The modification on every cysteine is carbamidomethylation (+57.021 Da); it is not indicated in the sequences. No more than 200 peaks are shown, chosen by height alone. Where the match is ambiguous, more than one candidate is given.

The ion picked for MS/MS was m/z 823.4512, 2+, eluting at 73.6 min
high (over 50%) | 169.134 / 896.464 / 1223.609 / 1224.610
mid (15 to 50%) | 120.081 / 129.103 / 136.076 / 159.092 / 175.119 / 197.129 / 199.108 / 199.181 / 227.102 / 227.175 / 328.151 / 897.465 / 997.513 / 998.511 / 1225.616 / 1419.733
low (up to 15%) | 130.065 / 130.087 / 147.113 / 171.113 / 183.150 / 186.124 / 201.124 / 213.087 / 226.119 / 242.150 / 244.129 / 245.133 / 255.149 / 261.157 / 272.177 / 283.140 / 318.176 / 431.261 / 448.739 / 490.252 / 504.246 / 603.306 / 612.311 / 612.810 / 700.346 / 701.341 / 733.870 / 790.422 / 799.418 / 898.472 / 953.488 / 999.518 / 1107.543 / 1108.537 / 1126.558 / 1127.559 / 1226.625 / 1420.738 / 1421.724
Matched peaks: y1 175.119, y5 700.346, y6 799.418, y7 896.464, y7++ 448.739, y8 997.513, y9 1126.558, y10 1223.609, y10++ 612.311, y12 1419.733, b2 227.175, y8-H2O++ 490.252, y9-H2O 1108.537, y10-H2O++ 603.306, a2 199.181, int. PV-CO 169.134, int. TP-CO 171.113, int. PV 197.129, int. TP 199.108, int. PE 227.102, int. PET 328.151, immonium F 120.081, immonium Y 136.076, y10++ isotope 612.810, y7 isotope 897.465, y7 2nd isotope 898.472, y8 isotope 998.511, y8 2nd isotope 999.518, y9 isotope 1127.559, y10 isotope 1224.610, y10 2nd isotope 1225.616, y10 3rd isotope 1226.625, y12 isotope 1420.738
Rank 1: LIPVPETPVSQYFR
Certainty: 0.99
Modifications: none | Elemental formula: C78H120N18O21 | Calculated monoisotopic mass: 1644.8875 Da | Mass error: +0.2 ppm | Backbone bonds with an ion: 8 of 13 | Neutral mass: 1644.888 Da | Residues whose order the peaks leave open: P3-V4, S10-F13

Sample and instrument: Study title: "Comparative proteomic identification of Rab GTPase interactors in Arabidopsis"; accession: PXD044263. Taxonomy: Arabidopsis thaliana. Recorded for this sample: strain: Col-0; material: roots; treatment: naphthyl acetic acid; dose: 5 µM; time: 3 days after treatment (17 days growth); medium: 0.3x Murashige and Skoog, 1% sucrose, liquid; extract: anti-GFP co-immunoprecipitation of crosslinked microsomes. Proteins were proteolysed with trypsin. Data acquired on Q Exactive.